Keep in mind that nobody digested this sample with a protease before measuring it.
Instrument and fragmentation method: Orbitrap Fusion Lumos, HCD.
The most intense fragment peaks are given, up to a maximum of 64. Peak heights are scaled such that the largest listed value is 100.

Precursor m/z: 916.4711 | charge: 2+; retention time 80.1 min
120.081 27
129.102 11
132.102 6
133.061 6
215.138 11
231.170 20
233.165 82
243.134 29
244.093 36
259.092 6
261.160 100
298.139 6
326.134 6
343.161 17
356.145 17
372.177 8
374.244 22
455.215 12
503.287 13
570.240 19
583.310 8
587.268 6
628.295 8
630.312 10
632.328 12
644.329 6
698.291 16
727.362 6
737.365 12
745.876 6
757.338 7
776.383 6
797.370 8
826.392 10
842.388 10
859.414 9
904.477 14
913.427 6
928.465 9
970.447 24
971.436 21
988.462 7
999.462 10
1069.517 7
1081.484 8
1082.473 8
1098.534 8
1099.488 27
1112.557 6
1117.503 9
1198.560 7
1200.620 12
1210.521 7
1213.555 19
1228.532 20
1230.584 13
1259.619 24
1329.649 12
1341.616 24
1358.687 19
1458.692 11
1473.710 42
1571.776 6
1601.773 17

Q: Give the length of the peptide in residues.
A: 16 residues in total.

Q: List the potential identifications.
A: FLLEEGSKPEEVDQVL - 0.99

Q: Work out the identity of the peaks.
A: 261.16 [b2]; 233.17 [a2]; 1473.71 [b13]; 244.09 [internal DQ]; 243.13 [internal LE]; 120.08 [imm F]; 1259.62 [b11]; 374.24 [b3]; 231.17 [y2]; 1358.69 [b12]; 570.24 [internal PEEVD]; 356.15 [internal PEE]; 1601.77 [b14]; 343.16 [internal VDQ]; 904.48 [b8]; 503.29 [b4]; 455.22 [internal PEEV]; 737.37 [b13 2+]; 632.33 [b5]; 1329.65 [y12]; 1200.62 [y11]; 215.14 [internal LE-CO]; 1458.69 [y13]; 630.31 [b11 2+]; 928.47 [y8]; 372.18 [internal LEE]; 259.09 [internal EE]; 1571.78 [y14]; 132.10 [y1]; 1112.56 [b10-H2O]; 776.38 [b7]

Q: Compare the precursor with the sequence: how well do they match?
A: Expected m/z 916.4698; deviation +1.4 ppm.

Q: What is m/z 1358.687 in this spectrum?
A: m/z 1358.687: b12, the first 12 residues (FLLEEGSKPEEV), charge 1+.

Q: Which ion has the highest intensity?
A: Ion: b2. m/z: 261.160. Corresponds to the first 2 residues (FL), charge 1+.